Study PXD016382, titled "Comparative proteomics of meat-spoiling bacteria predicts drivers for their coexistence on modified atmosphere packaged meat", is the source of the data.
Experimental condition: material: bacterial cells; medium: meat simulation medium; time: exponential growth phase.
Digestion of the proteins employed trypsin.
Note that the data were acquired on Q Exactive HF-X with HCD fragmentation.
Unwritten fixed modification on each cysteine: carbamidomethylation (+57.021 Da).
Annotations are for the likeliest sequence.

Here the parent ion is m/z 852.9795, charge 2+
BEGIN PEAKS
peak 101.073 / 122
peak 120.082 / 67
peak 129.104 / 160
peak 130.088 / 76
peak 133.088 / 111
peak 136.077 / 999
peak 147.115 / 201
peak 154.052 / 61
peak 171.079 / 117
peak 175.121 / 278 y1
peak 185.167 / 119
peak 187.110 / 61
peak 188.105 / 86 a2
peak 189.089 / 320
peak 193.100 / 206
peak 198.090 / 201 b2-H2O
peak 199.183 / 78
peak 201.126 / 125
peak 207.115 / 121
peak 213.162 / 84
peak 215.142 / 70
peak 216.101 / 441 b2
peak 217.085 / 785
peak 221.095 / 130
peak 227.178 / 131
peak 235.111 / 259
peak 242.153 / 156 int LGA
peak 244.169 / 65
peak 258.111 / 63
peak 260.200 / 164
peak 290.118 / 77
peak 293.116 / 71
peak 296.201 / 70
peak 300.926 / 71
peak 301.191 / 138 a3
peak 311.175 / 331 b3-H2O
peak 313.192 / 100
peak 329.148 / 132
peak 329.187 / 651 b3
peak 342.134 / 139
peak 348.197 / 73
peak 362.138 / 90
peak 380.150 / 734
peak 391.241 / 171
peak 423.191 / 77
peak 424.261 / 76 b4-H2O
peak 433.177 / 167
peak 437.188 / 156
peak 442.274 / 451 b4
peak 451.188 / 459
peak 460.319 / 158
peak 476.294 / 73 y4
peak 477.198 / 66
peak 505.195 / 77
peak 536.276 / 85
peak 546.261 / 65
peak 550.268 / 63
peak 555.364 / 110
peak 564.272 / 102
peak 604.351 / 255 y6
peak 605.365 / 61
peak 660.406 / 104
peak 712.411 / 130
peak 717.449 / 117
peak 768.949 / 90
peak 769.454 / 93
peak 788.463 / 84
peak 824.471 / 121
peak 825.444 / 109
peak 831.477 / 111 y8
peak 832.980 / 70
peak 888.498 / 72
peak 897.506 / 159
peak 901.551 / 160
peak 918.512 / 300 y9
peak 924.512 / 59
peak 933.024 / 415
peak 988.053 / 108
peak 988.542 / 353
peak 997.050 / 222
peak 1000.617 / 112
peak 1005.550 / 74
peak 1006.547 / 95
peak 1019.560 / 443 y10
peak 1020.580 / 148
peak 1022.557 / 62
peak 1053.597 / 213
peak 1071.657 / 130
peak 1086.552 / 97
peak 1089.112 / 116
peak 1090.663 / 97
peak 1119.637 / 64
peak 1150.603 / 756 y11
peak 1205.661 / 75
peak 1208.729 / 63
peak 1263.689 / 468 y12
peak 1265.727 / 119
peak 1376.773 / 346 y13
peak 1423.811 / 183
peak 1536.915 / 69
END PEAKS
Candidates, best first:
1. NTILIMTSNLGATSLR (99%)
Modifications: none | Monoisotopic mass: 1703.9240 Da | Mass error: +12.0 ppm | Cleavages seen: 10 of 15 | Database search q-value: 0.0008 | Protein match: ATP-dependent Clp protease ATP-binding subunit (RAK27_12115, A0AAW9JXQ5) | Protein positions: 661-676